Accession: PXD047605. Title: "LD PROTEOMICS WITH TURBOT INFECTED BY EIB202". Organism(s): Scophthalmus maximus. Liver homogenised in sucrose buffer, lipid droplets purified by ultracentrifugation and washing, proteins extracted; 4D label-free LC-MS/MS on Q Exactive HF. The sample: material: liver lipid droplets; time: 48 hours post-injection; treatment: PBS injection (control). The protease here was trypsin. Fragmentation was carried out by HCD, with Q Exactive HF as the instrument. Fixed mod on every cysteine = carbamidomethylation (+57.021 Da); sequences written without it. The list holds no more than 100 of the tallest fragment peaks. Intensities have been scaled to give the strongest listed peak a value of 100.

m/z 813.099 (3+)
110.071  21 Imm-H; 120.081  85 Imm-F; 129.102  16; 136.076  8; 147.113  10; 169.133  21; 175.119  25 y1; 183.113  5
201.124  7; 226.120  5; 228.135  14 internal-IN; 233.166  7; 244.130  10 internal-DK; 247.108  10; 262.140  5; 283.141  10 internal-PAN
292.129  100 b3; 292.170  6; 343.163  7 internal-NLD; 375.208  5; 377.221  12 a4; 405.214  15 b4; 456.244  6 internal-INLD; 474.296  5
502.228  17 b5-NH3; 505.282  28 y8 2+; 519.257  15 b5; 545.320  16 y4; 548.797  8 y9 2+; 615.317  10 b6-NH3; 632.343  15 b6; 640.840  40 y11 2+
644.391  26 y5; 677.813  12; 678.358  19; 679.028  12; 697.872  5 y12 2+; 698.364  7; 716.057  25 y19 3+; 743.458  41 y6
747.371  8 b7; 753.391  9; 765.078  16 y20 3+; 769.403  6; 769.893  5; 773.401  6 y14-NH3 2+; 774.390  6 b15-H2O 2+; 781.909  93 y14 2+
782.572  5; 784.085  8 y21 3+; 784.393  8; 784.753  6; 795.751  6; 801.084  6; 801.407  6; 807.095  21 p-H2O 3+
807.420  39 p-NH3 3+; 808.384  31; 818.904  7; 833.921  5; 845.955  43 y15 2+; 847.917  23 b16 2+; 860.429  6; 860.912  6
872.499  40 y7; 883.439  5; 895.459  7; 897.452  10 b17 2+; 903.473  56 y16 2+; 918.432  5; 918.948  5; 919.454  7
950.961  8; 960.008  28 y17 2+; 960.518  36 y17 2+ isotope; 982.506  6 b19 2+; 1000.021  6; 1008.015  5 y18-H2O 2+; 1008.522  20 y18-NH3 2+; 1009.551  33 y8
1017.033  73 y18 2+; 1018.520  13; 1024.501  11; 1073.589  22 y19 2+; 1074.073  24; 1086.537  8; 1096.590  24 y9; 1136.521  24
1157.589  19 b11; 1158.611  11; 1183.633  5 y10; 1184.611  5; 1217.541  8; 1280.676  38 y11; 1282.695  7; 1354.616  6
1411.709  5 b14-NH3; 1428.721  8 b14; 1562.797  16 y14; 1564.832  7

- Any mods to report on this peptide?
  None to report.

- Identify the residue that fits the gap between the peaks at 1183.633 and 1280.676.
  With a residue mass of 97.053, proline (P) matches the gap of 97.043.

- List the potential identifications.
  SGFINLDKPANPSSHEVVAWIR (prob. 90%)